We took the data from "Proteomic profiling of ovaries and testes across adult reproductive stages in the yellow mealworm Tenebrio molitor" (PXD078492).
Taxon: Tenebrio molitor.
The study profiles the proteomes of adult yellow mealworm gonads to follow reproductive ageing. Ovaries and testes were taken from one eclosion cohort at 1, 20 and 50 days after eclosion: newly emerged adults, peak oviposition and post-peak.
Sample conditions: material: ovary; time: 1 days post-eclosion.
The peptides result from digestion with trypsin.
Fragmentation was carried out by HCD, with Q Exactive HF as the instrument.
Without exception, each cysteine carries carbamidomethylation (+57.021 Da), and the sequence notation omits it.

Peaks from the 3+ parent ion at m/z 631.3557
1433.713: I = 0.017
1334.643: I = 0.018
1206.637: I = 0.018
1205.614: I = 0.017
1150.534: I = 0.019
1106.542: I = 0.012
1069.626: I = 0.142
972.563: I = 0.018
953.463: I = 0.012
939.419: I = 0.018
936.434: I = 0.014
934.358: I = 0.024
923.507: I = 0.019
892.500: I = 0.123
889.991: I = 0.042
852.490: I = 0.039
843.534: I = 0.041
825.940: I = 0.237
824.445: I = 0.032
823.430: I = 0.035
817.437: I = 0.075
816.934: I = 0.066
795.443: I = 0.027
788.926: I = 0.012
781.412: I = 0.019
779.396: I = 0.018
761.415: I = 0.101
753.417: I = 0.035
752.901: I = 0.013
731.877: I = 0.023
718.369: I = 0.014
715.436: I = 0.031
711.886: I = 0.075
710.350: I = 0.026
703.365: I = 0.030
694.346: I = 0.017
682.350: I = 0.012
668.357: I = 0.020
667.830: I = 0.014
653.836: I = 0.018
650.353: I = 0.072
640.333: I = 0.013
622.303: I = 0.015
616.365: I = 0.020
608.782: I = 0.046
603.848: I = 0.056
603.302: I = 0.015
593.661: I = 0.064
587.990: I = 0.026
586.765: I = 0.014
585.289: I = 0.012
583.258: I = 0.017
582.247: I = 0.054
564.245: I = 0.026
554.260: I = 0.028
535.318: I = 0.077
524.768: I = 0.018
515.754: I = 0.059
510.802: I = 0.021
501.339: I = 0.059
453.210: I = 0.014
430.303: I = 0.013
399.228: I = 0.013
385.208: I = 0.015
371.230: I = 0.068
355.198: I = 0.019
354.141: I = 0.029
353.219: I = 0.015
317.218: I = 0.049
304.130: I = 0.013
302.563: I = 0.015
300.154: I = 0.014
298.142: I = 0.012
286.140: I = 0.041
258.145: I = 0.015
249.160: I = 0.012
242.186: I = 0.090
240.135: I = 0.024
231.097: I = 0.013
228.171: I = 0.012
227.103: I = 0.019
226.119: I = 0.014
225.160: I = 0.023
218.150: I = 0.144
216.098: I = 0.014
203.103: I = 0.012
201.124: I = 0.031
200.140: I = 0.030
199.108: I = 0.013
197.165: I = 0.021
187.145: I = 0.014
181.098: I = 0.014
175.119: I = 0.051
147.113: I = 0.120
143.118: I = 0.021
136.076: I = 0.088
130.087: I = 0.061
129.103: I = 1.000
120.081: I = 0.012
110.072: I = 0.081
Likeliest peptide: LKEVSEHPEKVDALVAK (99%)
Theoretical neutral mass: 1891.0415 Da
Intensity explained: 70%
Cleavages seen: 16 of 16
Protein's organism: Tenebrio molitor
Fragment ions: y1-H2O = 129.103, y15++ = 825.940, y2 = 218.150, y10 = 1069.626, y1 = 147.113, y14++ = 761.415, b2 = 242.186, immonium H = 110.072, y10++ = 535.318, y15-NH3++ = 817.437, y13++ = 711.886, b3 = 371.230, y15-H2O++ = 816.934, y16+++ = 593.661, y1-NH3 = 130.087, y5 = 501.339, y11++ = 603.848, y3 = 317.218, y16++ = 889.991, internal VDA = 286.140, y8 = 843.534, b7 = 823.430, y7 = 715.436, y2-NH3 = 201.124, y13-NH3++ = 703.365, y2-H2O = 200.140, internal SEH = 354.141, internal KE-H2O = 240.135, b2-NH3 = 225.160, b13++ = 731.877, y12++ = 668.357, y6 = 616.365, internal PE = 227.103, internal PEK = 355.198, y9 = 972.563, b3-H2O = 353.219, internal KE = 258.145, internal VSEH = 453.210, internal DAL = 300.154, y14-NH3++ = 752.901, internal PEKVDA = 640.333, internal PE-CO = 199.108, y4 = 430.303, internal KV = 228.171